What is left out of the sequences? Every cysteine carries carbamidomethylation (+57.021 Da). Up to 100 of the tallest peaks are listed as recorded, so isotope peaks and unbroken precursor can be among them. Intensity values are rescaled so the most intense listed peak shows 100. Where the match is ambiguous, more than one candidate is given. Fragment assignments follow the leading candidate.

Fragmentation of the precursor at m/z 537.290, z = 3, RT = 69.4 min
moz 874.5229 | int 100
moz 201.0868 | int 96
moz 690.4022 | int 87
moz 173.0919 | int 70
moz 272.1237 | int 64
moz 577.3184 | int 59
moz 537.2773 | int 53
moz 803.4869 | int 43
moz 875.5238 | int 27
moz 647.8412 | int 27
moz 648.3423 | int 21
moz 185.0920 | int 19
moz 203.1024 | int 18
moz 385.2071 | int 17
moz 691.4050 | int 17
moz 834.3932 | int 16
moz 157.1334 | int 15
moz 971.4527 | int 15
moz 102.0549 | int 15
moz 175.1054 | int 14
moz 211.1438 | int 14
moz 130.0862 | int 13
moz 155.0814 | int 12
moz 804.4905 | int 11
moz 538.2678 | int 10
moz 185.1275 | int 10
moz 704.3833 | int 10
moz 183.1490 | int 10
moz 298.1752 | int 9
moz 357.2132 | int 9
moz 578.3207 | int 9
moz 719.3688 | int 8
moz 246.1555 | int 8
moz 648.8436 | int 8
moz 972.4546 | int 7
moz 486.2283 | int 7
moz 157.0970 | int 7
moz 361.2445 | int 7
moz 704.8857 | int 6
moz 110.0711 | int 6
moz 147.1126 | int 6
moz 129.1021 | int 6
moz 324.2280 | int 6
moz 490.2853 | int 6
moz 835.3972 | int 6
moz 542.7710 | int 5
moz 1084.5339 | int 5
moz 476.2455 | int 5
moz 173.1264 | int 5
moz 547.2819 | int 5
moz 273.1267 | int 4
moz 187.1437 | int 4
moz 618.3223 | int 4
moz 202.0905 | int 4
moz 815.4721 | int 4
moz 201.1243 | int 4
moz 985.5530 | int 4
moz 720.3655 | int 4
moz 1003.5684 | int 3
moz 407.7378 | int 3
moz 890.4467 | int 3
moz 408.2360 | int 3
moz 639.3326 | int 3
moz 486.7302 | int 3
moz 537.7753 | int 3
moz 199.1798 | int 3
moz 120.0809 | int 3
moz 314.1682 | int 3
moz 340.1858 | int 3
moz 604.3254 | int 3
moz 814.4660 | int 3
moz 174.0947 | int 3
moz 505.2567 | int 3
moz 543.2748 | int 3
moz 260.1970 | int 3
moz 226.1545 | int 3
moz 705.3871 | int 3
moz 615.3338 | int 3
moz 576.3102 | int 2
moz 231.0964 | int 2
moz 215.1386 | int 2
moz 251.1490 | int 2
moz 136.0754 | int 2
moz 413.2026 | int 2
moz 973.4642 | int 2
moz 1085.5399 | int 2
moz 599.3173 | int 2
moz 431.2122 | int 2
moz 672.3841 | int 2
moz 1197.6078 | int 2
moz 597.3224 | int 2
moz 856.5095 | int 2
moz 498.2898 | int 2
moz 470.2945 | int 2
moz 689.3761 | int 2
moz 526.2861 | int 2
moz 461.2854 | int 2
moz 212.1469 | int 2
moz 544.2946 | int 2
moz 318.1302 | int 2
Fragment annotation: y2 = 246.1555, y4 = 476.2455, y5 = 547.2819, y6 = 618.3223, y7 = 719.3688, y8 = 834.3932, y9 = 971.4527, y9++ = 486.2283, y10 = 1084.5339, y10++ = 542.7710, y11 = 1197.6078, y11++ = 599.3173, y12++ = 647.8412, y13++ = 704.3833, b2 = 203.1024, y12-NH3++ = 639.3326, b2-H2O = 185.0920, b3-H2O = 298.1752, a2 = 175.1054, immonium E = 102.0549, immonium H = 110.0711, y9++ iso1 = 486.7302, y10++ iso1 = 543.2748, y12++ iso1 = 648.3423, y12++ iso2 = 648.8436, y13++ iso1 = 704.8857, y13++ iso2 = 705.3871, y7 iso1 = 720.3655, y8 iso1 = 835.3972, y9 iso1 = 972.4546, y9 iso2 = 973.4642, y10 iso1 = 1085.5399
Potential peptides:
#1 TTLPLLHDTAATEAR	very high
Modifications: none
Formula: C69H116N20O24
Theoretical neutral mass: 1608.8471 Da
Share of listed intensity explained: 23%
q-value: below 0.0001
Residues whose order the peaks leave open: T12-E13, A14-R15
Likely interfering peptide: AEALISETLK (2+, m/z 537.81): y1 = 147.1126, b2 = 201.0868, y2 = 260.1970, b3 = 272.1237, y3 = 361.2445, b4 = 385.2071, y4 = 490.2853, b5 = 498.2898, y5 = 577.3184, y6 = 690.4022, y7 = 803.4869, y8 = 874.5229, y9 = 1003.5684

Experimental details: Protein cleavage by trypsin. The mass spectrometer used was Orbitrap Exploris 480, with HCD as the fragmentation method.